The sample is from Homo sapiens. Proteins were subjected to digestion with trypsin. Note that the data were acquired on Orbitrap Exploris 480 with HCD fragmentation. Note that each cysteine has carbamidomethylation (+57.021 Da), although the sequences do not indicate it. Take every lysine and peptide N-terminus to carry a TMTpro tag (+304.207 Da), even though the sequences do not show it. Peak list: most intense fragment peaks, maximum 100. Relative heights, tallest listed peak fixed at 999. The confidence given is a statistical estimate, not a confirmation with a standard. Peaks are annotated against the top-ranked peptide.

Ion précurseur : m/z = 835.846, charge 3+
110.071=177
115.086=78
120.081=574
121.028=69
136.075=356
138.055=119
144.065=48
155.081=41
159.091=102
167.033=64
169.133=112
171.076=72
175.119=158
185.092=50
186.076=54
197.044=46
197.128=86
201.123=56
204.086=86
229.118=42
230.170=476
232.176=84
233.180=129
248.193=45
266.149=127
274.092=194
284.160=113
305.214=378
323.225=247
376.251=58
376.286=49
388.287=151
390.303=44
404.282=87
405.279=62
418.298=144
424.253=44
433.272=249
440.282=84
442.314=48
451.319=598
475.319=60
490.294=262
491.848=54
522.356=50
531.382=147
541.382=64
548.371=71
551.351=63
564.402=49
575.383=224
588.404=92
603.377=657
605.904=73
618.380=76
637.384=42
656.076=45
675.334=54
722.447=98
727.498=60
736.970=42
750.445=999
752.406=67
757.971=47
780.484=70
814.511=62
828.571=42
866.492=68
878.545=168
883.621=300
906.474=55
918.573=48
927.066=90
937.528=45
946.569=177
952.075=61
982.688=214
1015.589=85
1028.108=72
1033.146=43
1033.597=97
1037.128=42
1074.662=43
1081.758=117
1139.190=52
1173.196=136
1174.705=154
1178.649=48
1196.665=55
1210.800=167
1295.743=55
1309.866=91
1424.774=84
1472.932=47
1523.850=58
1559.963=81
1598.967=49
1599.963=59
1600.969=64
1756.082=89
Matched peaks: y1 +K (451.319), y2 +K (883.621), y2 2+ (442.314), y3 +V (982.688), y3 2+ (491.848), y4 +V (1081.758), y4 2+ (541.382), y5 +E (1210.800), y5 2+ (605.904), y6 +V (1309.866), y7 +Y (1472.932), y7 2+ (736.970), y8 +S (1559.963), y8 2+ (780.484), y10 +PV (1756.082), y10 2+ (878.545), y11 2+ +F (952.075), y13 2+ +GI (1037.128), b1 +Q (433.272), b2 +G (490.294), b3 +I (603.377), b4 +F (750.445), b6 +PV (946.569), b7 +S (1033.597), b8 +Y (1196.665), b10 +VE (1424.774), b11 +V (1523.850), b13 2+ +VK (1028.108), b7-H2O (1015.589), b8-H2O (1178.649), a1 (405.279), a3 (575.383), a4 (722.447), a6 (918.573), internal PV-CO (169.133), internal PV (197.128), internal VE-CO (201.123), internal VE (229.118), internal PVS-H2O (266.149), internal PVS (284.160), internal PVSYVE (675.334), imm F (120.081), imm Y (136.075), intact tag (305.214)
Peptide matches:
  QGIFPVSYVEVVKK (0.99)
Elemental formula: C100[13C]21H196N20[15N]6O29 | Intensity explained: 61% | Bonds covered: 12 of 13 | From protein: Sorbin and SH3 domain-containing protein 2 (SORBS2, O94875) | Protein positions: 986-999 | Observed mass: 2504.516 Da | Order taken from the database: P5-V6